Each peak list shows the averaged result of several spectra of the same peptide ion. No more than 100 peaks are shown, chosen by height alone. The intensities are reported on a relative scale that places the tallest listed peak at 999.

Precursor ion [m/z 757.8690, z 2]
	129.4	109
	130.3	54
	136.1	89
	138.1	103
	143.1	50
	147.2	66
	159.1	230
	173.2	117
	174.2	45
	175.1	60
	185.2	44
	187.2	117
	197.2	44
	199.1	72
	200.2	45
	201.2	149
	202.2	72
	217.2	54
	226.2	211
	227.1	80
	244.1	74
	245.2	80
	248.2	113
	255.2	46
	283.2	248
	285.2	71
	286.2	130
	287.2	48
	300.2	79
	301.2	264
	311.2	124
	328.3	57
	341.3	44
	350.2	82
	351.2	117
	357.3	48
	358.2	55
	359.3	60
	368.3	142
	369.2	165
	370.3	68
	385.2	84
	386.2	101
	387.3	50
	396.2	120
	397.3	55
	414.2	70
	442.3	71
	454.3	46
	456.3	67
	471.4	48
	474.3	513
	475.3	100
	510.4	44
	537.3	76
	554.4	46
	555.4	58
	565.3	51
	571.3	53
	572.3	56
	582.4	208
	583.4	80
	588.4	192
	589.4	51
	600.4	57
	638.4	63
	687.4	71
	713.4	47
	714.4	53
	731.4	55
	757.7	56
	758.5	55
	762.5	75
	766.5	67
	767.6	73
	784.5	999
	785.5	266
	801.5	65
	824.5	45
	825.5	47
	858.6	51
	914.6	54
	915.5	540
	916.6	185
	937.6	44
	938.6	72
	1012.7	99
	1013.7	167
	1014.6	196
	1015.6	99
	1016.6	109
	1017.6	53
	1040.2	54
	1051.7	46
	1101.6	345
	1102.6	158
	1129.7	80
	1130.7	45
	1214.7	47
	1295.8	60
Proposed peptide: ENGLWMPVNPETK
Confidence in the match: 99%
Also possible: -
Molecular formula: C67H103N17O21S | Intensity explained: 53% | Cleavages seen: 10 of 12 | Stretches of unproven order: E1-N2, P10-E11
Peak labels: y1 at 147.2 | immonium W at 159.1 | b2-H2O at 226.2 | b2 at 244.1 | y2 at 248.2 | b3-H2O at 283.2 | b3 at 301.2 | y3-H2O at 359.3 | a4 at 386.2 | b4-H2O at 396.2 | b4 at 414.2 | y4-H2O at 456.3 | y4 at 474.3 | y4 isotope at 475.3 | y5-NH3 at 571.3 | a5 at 572.3 | b5-H2O at 582.4 | y5 at 588.4 | y5 isotope at 589.4 | b5 at 600.4 | y6 at 687.4 | b6-H2O at 713.4 | b6-NH3 at 714.4 | b6 at 731.4 | y7-H2O at 766.5 | y7 at 784.5 | y7 isotope at 785.5 | y8 at 915.5 | y8 isotope at 916.6 | y9 at 1101.6 | y9 isotope at 1102.6 | y10 at 1214.7

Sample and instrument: In terms of species, the sample is from Zea mays. Method used for fragmentation: HCD. The fragment scans are low resolution (about ±0.5 m/z).